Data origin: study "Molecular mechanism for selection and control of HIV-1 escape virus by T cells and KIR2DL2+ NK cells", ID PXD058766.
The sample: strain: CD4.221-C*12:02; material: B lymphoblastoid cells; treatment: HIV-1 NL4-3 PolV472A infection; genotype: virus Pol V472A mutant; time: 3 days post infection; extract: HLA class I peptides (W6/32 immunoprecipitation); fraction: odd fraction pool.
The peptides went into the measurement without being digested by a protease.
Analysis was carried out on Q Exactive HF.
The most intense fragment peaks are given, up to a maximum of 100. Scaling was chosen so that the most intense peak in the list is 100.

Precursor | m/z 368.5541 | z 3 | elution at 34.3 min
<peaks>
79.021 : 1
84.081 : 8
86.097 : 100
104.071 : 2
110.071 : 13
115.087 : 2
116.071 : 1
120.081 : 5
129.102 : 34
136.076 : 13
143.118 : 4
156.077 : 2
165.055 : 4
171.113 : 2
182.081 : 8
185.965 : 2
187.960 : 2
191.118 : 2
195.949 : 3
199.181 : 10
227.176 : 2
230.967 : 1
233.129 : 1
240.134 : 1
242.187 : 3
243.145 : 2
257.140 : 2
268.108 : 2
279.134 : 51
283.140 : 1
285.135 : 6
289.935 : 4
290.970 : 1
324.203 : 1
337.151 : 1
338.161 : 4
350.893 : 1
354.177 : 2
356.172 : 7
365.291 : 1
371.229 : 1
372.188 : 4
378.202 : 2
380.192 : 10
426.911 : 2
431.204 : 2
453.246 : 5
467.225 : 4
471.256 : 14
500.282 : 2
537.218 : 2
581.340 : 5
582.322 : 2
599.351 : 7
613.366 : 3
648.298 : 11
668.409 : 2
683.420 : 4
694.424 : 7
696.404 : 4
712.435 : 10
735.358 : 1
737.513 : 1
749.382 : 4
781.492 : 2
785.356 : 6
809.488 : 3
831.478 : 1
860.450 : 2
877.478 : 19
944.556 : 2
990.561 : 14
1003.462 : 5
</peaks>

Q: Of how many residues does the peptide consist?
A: Number of residues: 9.

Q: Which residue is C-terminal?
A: Y = tyrosine.

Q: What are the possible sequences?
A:
1. IIKENKVPY | very strong

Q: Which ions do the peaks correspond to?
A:
y1+: 182.081
y2+: 279.134
y3+: 378.202
y6+: 749.382
y7+: 877.478
y8+: 990.561
b2+: 227.176
y7-NH3+: 860.450
a2+: 199.181
internal IK: 242.187
internal NK: 243.145
internal KEN-H2O: 354.177
internal IKE: 371.229
internal KEN: 372.188
internal ENKV: 471.256
internal KENK: 500.282
imm(K-NH3): 84.081
imm(L/I): 86.097
imm(Y): 136.076

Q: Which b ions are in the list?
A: b2.

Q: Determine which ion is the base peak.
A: Ion: imm(L/I). m/z: 86.097. Corresponds to the immonium ion of leucine or isoleucine.